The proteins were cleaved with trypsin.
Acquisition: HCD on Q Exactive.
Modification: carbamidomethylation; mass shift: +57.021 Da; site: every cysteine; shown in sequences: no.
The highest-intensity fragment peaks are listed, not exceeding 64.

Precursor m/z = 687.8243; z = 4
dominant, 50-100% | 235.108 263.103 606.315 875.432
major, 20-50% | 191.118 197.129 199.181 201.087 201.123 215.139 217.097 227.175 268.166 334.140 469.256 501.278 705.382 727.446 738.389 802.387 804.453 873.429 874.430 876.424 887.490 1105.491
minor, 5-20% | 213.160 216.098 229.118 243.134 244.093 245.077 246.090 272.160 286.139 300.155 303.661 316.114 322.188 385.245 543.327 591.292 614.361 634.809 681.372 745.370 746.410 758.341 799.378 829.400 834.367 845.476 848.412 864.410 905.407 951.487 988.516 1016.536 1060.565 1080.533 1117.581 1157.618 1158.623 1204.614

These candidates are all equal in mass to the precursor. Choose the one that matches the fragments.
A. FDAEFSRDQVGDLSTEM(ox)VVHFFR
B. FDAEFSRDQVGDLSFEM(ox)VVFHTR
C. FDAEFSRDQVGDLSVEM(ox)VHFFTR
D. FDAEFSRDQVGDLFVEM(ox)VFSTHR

A, peptide FDAEFSRDQVGDLSTEM(ox)VVHFFR.

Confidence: 0.99
Peak labels: 263.103 [b2], 606.315 [y4], 235.108 [a2], 705.382 [y5], 469.256 [y3], 804.453 [y6], 887.490 [y7-CH4SO], 334.140 [b3], 322.188 [y2], 303.661 [y4++], 1016.536 [y8-CH4SO], 829.400 [y21+++], 951.487 [y7], 316.114 [int. DAE], 634.809 [y10++], 1080.533 [y8], 591.292 [y9++], 1117.581 [y9-CH4SO], 1204.614 [y10-CH4SO], 286.139 [int. GDL]